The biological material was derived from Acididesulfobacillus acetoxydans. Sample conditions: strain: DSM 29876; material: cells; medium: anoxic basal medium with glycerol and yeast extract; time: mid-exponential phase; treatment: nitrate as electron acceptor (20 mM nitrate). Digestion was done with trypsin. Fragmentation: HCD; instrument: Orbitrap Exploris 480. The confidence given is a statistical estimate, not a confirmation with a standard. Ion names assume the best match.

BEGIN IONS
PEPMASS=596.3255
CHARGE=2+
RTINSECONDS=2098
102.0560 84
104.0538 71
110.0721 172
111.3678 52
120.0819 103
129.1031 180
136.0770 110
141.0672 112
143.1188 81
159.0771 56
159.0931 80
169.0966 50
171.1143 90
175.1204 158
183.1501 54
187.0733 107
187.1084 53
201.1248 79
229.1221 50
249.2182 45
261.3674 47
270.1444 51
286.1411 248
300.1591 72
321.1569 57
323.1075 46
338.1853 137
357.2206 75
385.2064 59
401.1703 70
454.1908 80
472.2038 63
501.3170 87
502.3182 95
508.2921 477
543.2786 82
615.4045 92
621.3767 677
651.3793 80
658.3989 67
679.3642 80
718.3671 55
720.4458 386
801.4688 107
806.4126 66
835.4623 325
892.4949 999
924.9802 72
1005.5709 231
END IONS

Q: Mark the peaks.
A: {"175.12": "y1", "338.19": "y2", "508.29": "y4", "621.38": "y5", "720.45": "y6", "892.49": "y8", "187.07": "b2", "300.16": "b3", "472.20": "b5", "321.16": "y2-NH3", "159.08": "a2", "143.12": "internal-LG-CO", "171.11": "internal-LG", "201.12": "internal-DL-CO", "229.12": "internal-DL", "286.14": "internal-DLG", "401.17": "internal-DLGD", "136.08": "imm(Y)"}

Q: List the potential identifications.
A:
#1 ADLGDVLGLYR [confident]

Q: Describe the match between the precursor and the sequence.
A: The calculated m/z comes out at 596.3220, for an error of +5.8 ppm.

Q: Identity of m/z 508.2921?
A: mz=508.2921; ion=y4; description=the last 4 residues (GLYR), charge 1+

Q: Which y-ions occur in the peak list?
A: y1, y2, y4, y5, y6 and y8.

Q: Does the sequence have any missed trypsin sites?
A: Zero missed sites.